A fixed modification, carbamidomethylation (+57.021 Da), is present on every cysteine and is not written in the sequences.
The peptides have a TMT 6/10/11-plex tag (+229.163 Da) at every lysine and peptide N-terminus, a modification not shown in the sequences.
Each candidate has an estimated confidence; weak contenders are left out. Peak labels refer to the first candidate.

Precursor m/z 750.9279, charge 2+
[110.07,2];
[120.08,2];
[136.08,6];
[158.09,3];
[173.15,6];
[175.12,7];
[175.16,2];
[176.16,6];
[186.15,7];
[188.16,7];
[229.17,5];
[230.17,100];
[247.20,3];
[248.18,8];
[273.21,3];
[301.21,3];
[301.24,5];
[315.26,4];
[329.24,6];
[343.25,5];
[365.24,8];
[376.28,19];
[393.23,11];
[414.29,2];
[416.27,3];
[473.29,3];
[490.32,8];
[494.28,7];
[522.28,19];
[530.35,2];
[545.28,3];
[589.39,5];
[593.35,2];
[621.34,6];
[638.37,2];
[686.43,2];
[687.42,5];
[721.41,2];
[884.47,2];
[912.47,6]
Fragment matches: y1 +K = 376.28 | y2 +N = 490.32 | y3 +V = 589.39 | b1 +Y = 393.23 | b2 +E = 522.28 | b3 +V = 621.34 | b5 +QY = 912.47 | y2-17 = 473.29 | a1 = 365.24 | a2 = 494.28 | a3 = 593.35 | a5 = 884.47 | immonium Y = 136.08 | intact tag = 230.17
Putative peptide: YEVQYVNK
ID confidence: 99%
Mods: only the fixed ones; Theoretical neutral mass: 1499.8390 Da; Intensity explained: 66%; Source protein: Uncharacterized protein (EHUX00137_LOCUS21140, R1CBX8); Observed mass: 1499.841 Da

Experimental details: The analysed material came from Emiliania huxleyi. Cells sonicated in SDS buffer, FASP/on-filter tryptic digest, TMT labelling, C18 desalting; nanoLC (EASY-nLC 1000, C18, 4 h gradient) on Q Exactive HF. Proteins were subjected to digestion with trypsin. Acquisition details: instrument Q Exactive HF, fragmentation HCD.